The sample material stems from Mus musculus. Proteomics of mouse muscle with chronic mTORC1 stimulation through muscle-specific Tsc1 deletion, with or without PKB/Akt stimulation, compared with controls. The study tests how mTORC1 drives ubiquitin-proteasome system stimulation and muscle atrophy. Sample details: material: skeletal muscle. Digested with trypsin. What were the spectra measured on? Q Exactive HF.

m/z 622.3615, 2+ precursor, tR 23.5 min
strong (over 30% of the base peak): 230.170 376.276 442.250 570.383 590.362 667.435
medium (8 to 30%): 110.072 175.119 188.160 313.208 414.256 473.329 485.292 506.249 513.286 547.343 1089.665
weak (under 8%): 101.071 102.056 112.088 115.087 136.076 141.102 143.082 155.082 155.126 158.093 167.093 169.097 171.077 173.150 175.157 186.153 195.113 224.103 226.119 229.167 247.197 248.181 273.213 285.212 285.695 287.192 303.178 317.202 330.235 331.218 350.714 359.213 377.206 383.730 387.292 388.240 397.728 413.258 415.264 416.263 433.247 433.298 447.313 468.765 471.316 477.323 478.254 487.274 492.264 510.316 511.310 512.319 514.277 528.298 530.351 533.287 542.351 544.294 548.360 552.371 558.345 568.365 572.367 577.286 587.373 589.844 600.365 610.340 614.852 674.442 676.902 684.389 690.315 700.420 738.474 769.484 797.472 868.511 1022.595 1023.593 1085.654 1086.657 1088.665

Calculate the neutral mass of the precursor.
1242.708 Da, from (m/z − 1.00728) × 2.

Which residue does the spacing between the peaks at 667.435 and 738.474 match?
The gap comes to 71.039. The residue that fits is alanine (A), residue mass 71.037.

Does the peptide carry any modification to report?
Yes, this peptide carries a TMT 6/10/11-plex tag on the N-terminus, oxidation on M1 and a TMT 6/10/11-plex tag on K7.

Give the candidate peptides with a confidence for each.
{"[TMT6plex]-M[Oxidation]EAPPPK[TMT6plex]": 0.99}

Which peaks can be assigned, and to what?
102.056	imm. E
230.170	tag ion
376.276	y1
377.206	b1
442.250	b2-64
473.329	y2
478.254	a2
506.249	b2
513.286	b3-64
552.371	y3-18
570.383	y3
577.286	b3
590.362	prec-64^2
610.340	b4-64
667.435	y4
738.474	y5

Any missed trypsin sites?
None present.

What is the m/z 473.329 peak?
The peak at m/z 473.329 belongs to y2, i.e. the last 2 residues (PK), charge 1+.

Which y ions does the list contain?
y1, y2, y3, y4 and y5.

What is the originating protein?
Titin (Ttn, A2ASS6), residues 10985 to 10991.